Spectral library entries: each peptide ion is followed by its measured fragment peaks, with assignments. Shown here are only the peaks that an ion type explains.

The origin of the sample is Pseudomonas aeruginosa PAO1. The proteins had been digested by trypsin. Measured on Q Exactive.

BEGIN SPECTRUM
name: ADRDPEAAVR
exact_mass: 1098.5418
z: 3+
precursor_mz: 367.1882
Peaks
84.045(13) [Imm-E-H2O]
102.055(24) [Imm-E]
112.087(10) [Imm-R-NH3]
158.092(9) [y1-NH3]
159.077(9) [a2]
175.119(59) [y1]
229.603(20) [b4++]
257.161(5) [y2-NH3]
274.188(21) [y2]
278.129(9) [b5++]
345.224(45) [y3]
361.183(4) [precursor-H2O+++]
387.162(13) [int(DRD)]
416.262(100) [y4]
440.188(9) [b4-H2O]
457.248(5) [y8++]
458.199(63) [b4]
505.752(16) [y9-H2O++]
527.295(12) [y5-H2O]
545.306(13) [y5]
555.248(19) [b5]
684.289(19) [b6]
END SPECTRUM
Match confidence: secure, 99%

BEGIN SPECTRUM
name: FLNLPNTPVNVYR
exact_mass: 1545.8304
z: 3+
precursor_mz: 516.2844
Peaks
120.081(89) [Imm-F]
136.075(15) [Imm-Y]
169.133(19) [int(PV-CO)]
175.119(24) [y1]
197.129(14) [int(PV)]
200.139(22) [int(LN-CO)]
212.102(20) [int(PN)]
228.134(17) [int(LN)]
233.164(53) [a2]
261.159(18) [b2]
313.151(14) [int(PNT)]
321.155(6) [y2-NH3]
338.181(4) [y2]
374.211(22) [y6++]
375.203(37) [b3]
415.730(10) [y7-H2O++]
437.250(10) [y3]
460.290(6) [a4]
488.287(16) [b4]
521.277(14) [y9-H2O++]
551.293(60) [y4]
577.820(4) [y10-H2O++]
650.360(27) [y5]
699.391(4) [b6]
747.415(100) [y6]
783.395(4) [b7-NH3]
800.431(5) [b7]
848.457(11) [y7]
944.501(4) [y8-H2O]
1041.548(12) [y9-H2O]
1059.562(5) [y9]
END SPECTRUM
Match confidence: secure, 99%

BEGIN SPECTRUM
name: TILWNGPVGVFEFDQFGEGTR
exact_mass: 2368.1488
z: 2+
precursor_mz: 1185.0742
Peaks
187.143(37) [a2]
215.139(64) [b2]
272.173(6) [int(LW-CO)]
300.170(7) [int(LW)]
328.222(31) [b3]
333.186(26) [y3]
519.250(22) [y5]
611.316(9) [b5-NH3]
628.342(8) [b5]
666.320(18) [y6]
667.348(6) [b6-H2O]
668.339(10) [b6-NH3]
794.377(38) [y7]
909.409(19) [y8]
1056.481(27) [y9]
1332.583(93) [y11]
1431.655(23) [y12]
1488.672(100) [y13]
1587.731(7) [y14]
1684.803(54) [y15]
1741.806(86) [y16]
1855.856(59) [y17]
2041.932(10) [y18]
2042.934(19) [y18 13C]
END SPECTRUM
Match confidence: probable, 90%

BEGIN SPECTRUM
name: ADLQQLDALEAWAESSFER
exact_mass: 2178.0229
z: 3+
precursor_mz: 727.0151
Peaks
159.091(72) [Imm-W]
175.118(36) [y1]
242.148(16) [int(LQ)]
300.155(9) [b3]
538.263(15) [y4]
625.290(36) [y5]
669.362(12) [b6]
754.336(54) [y6]
784.390(15) [b7]
825.377(100) [y7]
855.416(15) [b8]
968.511(15) [b9]
1011.444(42) [y8]
1082.493(26) [y9]
1097.553(11) [b10]
END SPECTRUM
Match confidence: secure, 99%

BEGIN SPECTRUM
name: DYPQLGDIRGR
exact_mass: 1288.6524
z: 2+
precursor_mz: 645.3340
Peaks
136.076(9) [Imm-Y]
175.120(16) [y1]
251.103(15) [a2]
497.774(17) [y9-NH3++]
501.325(21) [y4]
506.289(67) [y9++]
511.252(13) [int(PQLGD)]
587.820(100) [y10++]
673.373(4) [y6]
674.312(3) [b6]
769.427(4) [y7-NH3]
994.551(8) [y9-NH3]
END SPECTRUM
Match confidence: secure, 98%

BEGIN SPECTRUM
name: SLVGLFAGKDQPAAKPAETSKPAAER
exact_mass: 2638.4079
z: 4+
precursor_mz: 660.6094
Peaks
201.123(90) [b2]
270.181(16) [int(LVG)]
272.148(17) [y5++]
300.192(9) [b3]
318.181(9) [int(GLF)]
357.214(20) [b4]
368.228(8) [int(PAAK)]
446.239(14) [y4]
508.612(16) [y15+++]
543.288(100) [y5]
578.801(44) [y11++]
610.584(14) [y24++++]
610.834(23) [y24++++ 13C]
642.851(18) [b13++]
675.024(20) [y20+++]
675.353(30) [y20+++ 13C]
678.370(9) [b14++]
724.044(38) [y21+++]
762.413(45) [y15++]
780.751(66) [y23+++]
813.775(29) [y24+++]
814.103(49) [y24+++ 13C]
826.444(8) [y16++]
883.955(25) [y17++]
976.512(8) [y19++]
1116.605(15) [b11]
1156.597(81) [y11]
END SPECTRUM
Match confidence: secure, 99%